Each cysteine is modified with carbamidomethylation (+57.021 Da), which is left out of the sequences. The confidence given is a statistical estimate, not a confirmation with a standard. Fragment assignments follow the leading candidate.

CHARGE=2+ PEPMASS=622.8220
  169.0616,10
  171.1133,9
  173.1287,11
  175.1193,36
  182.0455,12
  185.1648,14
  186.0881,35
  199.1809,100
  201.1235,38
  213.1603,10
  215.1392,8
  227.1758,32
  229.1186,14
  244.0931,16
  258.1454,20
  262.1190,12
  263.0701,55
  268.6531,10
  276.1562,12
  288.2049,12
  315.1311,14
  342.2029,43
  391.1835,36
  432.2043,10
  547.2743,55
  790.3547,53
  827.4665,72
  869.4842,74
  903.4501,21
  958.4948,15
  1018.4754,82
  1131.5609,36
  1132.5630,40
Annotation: 276.1562: y2 +EK | 391.1835: y3 +D | 547.2743: y5 +GV | 790.3547: y7 +NE | 903.4501: y8 +L | 1018.4754: y9 +D | 1131.5609: y10 +L | 227.1758: b2 +IL | 342.2029: b3 +D | 258.1454: y2-H2O | 199.1809: a2 | 201.1235: int. LD-CO | 229.1186: int. LD | 244.0931: int. NE | 1132.5630: y10 13C
ID: ILDLNEGVDEK
Reliability: almost certain, 99%
Competing matches: n/a
Modified residues: none; Chemical formula: C53H89N13O21; Mass error: -0.1 ppm; Explained intensity: 59%; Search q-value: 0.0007; From protein: 26S proteasome regulatory subunit RPN1 2 (RPN1, B8C241); Measured neutral mass: 1243.629 Da; Order taken from the database: N5-E6, G7-V8, E10-K11

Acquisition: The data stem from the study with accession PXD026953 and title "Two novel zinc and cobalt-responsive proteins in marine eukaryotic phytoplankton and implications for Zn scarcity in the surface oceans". Conditions of this sample: organism: Thalassiosira pseudonana; strain: CCMP1335; material: whole cells; treatment: cobalt added (no zinc); time: log phase; medium: EDTA-buffered trace metal seawater medium. The digest was prepared with trypsin. What were the spectra measured on? Q Exactive.